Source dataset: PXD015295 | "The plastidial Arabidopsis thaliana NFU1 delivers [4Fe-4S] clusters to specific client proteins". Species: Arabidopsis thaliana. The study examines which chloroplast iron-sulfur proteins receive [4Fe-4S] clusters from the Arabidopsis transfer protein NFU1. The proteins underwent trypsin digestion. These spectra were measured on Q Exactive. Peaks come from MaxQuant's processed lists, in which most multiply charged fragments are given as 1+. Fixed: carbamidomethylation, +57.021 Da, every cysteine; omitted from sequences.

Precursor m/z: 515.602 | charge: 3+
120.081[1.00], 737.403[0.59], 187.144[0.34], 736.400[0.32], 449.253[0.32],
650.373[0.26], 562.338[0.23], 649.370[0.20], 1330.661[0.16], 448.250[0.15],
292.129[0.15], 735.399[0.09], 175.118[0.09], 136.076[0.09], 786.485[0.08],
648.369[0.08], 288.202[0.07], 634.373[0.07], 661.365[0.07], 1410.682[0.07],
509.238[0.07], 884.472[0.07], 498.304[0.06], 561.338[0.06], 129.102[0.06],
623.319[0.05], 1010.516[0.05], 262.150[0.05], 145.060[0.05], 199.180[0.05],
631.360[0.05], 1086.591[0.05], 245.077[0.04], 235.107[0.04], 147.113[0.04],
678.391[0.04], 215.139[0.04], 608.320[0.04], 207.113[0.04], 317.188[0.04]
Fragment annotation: y1 at 175.118; y2 at 288.202; y7 at 786.485; y10 at 1086.591; y11^2 at 608.320; y12 at 1330.661; b2 at 215.139; a2 at 187.144
ID: TLDEGDQGALKEIR
How sure: highly likely, 90%
Mods: none
Molecular formula: C64H109N19O25
Theoretical neutral mass: 1543.7842 Da
Share of listed intensity explained: 16%
Cleavages seen: 6 of 13
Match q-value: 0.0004
Precursor neutral mass: 1543.784 Da
Residues the ladder does not order: T1-L2, G5-Q7, G8-E12